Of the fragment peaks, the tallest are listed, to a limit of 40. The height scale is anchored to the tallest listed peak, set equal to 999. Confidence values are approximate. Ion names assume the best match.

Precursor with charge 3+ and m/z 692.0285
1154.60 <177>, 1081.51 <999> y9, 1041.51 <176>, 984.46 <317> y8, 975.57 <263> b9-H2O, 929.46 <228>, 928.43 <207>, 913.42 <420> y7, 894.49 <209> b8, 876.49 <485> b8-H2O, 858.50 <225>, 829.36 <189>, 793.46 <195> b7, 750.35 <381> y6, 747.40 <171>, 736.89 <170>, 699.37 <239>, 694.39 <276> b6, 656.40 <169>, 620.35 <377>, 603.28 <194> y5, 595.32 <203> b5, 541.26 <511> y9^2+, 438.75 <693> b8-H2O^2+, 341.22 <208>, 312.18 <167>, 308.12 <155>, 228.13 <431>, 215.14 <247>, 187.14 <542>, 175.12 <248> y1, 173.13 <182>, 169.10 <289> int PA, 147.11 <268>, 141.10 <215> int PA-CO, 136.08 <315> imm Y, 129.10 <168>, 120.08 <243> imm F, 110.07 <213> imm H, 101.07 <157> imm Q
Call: K[+58.0055]VTHAVVTVPAYFNDAQR (prob. 50%)

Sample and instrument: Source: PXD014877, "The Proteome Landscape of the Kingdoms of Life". Sample details: organism: Gallus gallus; fraction: high-pH fraction 7. The protease here was trypsin. Fragmentation by HCD; spectra measured on Q Exactive.